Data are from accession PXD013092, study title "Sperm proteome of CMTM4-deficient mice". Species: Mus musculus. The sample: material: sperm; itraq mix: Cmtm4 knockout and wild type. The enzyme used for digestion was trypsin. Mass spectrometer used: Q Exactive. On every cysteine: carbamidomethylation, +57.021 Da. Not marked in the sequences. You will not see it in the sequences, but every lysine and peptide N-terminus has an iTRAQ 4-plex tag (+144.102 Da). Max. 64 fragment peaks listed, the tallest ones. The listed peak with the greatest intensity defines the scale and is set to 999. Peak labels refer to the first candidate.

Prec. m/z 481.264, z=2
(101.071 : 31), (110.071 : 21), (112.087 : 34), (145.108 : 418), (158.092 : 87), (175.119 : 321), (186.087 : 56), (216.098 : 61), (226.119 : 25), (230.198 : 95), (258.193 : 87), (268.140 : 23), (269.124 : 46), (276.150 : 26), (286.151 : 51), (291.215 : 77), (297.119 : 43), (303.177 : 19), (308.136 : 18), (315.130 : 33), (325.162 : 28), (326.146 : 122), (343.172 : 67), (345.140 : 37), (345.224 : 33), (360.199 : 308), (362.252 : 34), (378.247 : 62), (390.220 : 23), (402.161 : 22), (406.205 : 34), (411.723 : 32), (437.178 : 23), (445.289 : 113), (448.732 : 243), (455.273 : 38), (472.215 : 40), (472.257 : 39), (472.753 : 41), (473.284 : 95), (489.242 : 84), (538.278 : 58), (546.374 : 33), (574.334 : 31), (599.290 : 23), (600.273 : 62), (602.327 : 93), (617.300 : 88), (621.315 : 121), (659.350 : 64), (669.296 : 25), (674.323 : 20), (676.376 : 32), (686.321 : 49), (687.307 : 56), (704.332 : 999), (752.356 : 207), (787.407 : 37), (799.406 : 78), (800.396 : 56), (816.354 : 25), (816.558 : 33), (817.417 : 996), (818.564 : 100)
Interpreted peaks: 175.12 -> y1 +R | 303.18 -> y2 +Q | 360.20 -> y3 +G | 489.24 -> y4 +E | 617.30 -> y5 +Q | 704.33 -> y6 +S | 258.19 -> b1 +I | 345.22 -> b2 +S | 473.28 -> b3 +Q | 602.33 -> b4 +E | 659.35 -> b5 +G | 787.41 -> b6 +Q | 158.09 -> y1-NH3 | 286.15 -> y2-NH3 | 343.17 -> y3-NH3 | 472.22 -> y4-NH3 | 599.29 -> y5-H2O | 600.27 -> y5-NH3 | 686.32 -> y6-H2O | 687.31 -> y6-NH3 | 455.27 -> b3-H2O | 230.20 -> a1 | 445.29 -> a3 | 574.33 -> a4 | 472.26 -> precursor-H2O²⁺ | 472.75 -> precursor-NH3²⁺ | 186.09 -> int(GQ) | 216.10 -> int(SQ) | 297.12 -> int(QEG-H2O) | 315.13 -> int(QEG) | 345.14 -> int(SQE) | 402.16 -> int(SQEG) | 101.07 -> Imm-Q | 112.09 -> Imm-R-NH3 | 145.11 -> cleaved tag
Potential peptides:
* ISQEGQR 99%
Modifications: only the fixed ones
Elemental formula: C36[13C]3H68N13[15N]O14
Theoretical neutral mass: 960.5110 Da
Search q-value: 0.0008
From protein: Trifunctional enzyme subunit alpha, mitochondrial (Hadha, Q8BMS1)
Location: 119-125
Precursor neutral mass: 960.513 Da